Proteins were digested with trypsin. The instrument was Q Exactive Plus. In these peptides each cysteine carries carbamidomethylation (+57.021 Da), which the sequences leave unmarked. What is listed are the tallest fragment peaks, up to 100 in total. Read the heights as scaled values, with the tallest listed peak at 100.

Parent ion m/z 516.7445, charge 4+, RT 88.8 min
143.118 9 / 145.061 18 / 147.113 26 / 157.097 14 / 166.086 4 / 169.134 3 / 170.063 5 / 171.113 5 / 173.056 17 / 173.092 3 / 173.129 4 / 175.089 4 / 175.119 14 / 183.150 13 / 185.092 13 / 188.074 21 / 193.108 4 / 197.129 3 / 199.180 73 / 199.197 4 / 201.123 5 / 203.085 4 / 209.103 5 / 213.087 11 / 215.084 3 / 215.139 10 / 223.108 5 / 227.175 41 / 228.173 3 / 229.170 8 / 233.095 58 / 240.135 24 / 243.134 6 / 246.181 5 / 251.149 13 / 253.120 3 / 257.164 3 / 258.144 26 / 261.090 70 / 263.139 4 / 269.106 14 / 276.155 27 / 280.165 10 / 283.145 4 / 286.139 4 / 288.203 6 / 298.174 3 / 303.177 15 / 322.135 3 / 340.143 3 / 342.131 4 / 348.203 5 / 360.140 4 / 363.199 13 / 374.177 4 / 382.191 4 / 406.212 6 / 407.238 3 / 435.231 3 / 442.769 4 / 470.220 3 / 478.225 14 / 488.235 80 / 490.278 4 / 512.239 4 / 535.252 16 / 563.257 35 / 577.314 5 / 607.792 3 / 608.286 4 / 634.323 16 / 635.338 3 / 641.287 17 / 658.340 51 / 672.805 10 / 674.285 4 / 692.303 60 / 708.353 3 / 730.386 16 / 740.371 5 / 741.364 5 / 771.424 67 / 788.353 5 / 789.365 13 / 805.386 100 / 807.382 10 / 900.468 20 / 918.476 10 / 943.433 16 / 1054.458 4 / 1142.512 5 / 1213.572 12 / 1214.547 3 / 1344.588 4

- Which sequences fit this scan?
  N[+0.9840]GLSPLHMAAQGDHVECVK
Conf.: almost certain
Alternatives: nothing close

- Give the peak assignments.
  145.061 = a2, 147.113 = y1, 173.056 = b2, 246.181 = y2, 258.144 = a3, 280.165 = internal-LSP-H2O, 286.139 = b3, 298.174 = internal-LSP, 340.143 = internal-HMA, 348.203 = internal-PLH, 382.191 = internal-LHM, 406.212 = y3, 470.220 = b5, 488.235 = b10-H2O^2, 512.239 = prec-H2O^4, 535.252 = y4, 563.257 = y10-NH3^2, 634.323 = y5, 672.805 = y12^2, 789.365 = y14-NH3^2, 943.433 = y8, 1054.458 = y9-NH3, 1213.572 = y11

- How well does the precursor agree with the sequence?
  Computed m/z 516.7464, giving -3.7 ppm error.

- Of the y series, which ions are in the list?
  y1, y2, y3, y4, y5, y8, y11 and y12.

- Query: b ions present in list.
  b2, b3 and b5.